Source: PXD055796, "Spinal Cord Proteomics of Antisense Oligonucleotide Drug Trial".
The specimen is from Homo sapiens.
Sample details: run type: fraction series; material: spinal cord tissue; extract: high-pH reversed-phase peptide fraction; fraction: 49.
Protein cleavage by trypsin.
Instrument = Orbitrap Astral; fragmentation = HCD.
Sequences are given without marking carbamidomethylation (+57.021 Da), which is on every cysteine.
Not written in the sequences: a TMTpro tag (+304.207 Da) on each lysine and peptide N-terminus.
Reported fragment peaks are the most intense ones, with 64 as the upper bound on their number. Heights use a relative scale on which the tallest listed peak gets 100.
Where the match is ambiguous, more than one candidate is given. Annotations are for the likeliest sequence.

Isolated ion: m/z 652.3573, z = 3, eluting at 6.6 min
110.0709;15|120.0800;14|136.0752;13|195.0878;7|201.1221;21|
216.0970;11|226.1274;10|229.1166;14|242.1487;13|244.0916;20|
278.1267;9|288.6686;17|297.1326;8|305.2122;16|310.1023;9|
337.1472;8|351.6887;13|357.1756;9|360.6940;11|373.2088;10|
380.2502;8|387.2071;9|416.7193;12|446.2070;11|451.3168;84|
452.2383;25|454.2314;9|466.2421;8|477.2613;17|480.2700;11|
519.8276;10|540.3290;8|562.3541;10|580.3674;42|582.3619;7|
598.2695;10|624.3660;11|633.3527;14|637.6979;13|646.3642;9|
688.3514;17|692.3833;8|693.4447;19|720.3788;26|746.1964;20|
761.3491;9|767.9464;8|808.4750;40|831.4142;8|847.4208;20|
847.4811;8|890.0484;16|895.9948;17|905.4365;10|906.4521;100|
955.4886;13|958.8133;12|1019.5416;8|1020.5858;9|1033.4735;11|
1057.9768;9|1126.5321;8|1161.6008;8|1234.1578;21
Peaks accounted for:
* 216.0970 = int. GSA
* 305.2122 = tag ion
* 357.1756 = int. DIQ
* 451.3168 = y1
* 477.2613 = b2
* 562.3541 = y2-H2O
* 580.3674 = y2
* 633.3527 = b4
* 646.3642 = precursor-H2O^3
* 693.4447 = y3
* 720.3788 = b5
* 808.4750 = y4
* 906.4521 = b7
* 1019.5416 = b8
Sequences that fit:
1. GDVGSADIQDLEK - 99%
Calculated mass: 1954.0504 Da | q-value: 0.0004 | Taxon: Homo sapiens | Observed mass: 1954.050 Da | Order not shown by the fragments: G1-D2, V3-G4, A6-D7